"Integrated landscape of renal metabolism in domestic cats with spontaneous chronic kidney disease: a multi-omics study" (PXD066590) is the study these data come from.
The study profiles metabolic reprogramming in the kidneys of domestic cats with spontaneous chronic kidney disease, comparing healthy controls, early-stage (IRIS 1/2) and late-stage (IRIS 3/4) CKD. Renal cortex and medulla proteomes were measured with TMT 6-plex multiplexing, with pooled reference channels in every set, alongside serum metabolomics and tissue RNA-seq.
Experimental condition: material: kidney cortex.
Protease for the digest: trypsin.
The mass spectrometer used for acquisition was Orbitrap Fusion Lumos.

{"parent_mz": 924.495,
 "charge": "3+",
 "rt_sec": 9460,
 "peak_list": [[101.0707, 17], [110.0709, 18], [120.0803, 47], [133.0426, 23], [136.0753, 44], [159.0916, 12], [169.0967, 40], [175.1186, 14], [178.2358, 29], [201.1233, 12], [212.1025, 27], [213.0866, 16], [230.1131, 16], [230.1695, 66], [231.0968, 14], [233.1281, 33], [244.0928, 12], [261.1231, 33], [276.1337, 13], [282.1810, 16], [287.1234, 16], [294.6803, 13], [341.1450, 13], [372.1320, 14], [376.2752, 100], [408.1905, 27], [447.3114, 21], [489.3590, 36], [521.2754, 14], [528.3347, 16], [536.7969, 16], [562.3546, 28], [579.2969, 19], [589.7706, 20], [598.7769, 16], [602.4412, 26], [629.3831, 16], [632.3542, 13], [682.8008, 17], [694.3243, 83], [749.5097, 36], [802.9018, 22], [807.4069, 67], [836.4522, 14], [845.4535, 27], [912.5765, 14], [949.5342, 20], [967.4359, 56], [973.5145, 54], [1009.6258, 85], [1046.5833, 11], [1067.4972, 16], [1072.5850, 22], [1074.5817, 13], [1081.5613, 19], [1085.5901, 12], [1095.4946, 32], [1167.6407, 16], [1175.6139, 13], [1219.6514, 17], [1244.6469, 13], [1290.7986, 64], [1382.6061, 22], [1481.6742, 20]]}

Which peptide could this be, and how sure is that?
(+229.16)-AYDDLC(+57.02)QTEGVPALPYFLIK(+229.16)
Confidence: 0.99
Competing matches: none close

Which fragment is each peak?
101.0707 (Imm-Q); 120.0803 (Imm-F); 133.0426 (Imm-C(cam)); 136.0753 (Imm-Y); 169.0967 (int PA); 212.1025 (int QT-H2O); 213.0866 (int TE-H2O); 230.1131 (int QT); 230.1695 (cleaved tag); 231.0968 (int TE); 233.1281 (int PY-CO); 261.1231 (int PY); 282.1810 (int PAL); 376.2752 (y1); 408.1905 (int PYF); 489.3590 (y2); 521.2754 (int LPYF); 579.2969 (b3); 602.4412 (y3); 694.3243 (b4); 749.5097 (y4); 807.4069 (b5); 912.5765 (y5); 967.4359 (b6); 1009.6258 (y6); 1067.4972 (a7); 1095.4946 (b7); 1290.7986 (y9); 1382.6061 (b10); 1481.6742 (b11)

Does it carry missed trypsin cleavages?
No missed cleavages.

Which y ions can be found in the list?
y1, y2, y3, y4, y5, y6 and y9.

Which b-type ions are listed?
b3, b4, b5, b6, b7, b10 and b11.